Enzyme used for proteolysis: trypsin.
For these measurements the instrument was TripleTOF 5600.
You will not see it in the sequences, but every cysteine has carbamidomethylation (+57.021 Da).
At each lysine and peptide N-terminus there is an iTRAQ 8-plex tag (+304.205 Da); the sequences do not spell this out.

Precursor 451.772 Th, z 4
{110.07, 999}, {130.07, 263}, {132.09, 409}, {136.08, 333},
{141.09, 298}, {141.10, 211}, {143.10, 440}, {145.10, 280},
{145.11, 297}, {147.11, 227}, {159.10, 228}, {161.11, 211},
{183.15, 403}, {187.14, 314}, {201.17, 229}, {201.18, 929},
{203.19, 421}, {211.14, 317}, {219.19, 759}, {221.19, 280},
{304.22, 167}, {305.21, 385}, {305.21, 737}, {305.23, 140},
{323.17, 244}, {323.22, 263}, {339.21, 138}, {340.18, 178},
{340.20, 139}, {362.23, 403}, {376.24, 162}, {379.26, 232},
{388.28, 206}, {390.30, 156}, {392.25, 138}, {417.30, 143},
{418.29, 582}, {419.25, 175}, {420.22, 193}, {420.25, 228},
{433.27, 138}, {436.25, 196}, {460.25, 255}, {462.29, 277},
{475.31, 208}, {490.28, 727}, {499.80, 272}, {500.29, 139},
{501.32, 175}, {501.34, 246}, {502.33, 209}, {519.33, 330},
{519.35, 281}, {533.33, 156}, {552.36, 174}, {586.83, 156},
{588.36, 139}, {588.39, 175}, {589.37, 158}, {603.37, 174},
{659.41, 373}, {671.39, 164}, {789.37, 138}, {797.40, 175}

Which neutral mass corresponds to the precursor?
It is 1803.059 Da, since (m/z − 1.00728) × 4 gives that value.

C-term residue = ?
Residue: lysine (K).

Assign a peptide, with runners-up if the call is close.
LTISSPLEAHK [very strong, 98%]

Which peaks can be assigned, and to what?
110.07 -> H immonium, 418.29 -> b1, 305.21 -> intact tag, 659.41 -> y3, 519.35 -> b2, 499.80 -> y6++, 501.34 -> b2-H2O, 588.39 -> y2, 390.30 -> a1, 586.83 -> y8++

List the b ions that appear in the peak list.
b1 and b2.

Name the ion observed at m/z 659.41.
mz=659.41; ion=y3; description=the last 3 residues (AHK), charge 1+

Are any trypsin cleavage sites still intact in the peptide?
No.

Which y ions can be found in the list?
y2, y3, y6 and y8.